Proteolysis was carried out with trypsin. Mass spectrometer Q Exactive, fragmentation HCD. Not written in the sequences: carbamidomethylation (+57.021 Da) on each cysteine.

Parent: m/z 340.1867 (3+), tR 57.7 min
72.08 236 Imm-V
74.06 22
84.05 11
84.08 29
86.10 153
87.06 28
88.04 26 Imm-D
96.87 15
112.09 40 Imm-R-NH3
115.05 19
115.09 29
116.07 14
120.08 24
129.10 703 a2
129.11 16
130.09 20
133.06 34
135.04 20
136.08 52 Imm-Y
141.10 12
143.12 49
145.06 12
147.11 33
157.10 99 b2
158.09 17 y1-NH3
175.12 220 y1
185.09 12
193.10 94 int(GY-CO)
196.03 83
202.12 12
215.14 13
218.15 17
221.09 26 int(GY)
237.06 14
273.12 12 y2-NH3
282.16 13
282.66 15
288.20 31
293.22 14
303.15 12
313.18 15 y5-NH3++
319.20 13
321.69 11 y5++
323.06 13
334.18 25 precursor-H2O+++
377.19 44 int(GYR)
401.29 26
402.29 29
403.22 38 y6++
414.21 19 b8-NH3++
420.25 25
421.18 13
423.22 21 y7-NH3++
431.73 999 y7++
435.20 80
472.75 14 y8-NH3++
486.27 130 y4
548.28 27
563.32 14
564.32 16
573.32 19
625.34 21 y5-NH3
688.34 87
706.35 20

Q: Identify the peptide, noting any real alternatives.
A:
- GVGYRPVDR (0.99)

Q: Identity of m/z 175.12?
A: The signal at m/z 175.12 corresponds to y1, namely the last residue (R), charge 1+.

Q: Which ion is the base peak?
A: The ion at m/z 431.73 is y7++, corresponding to the last 7 residues (GYRPVDR), charge 2+.

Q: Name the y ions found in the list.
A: y1, y4, y5, y6 and y7.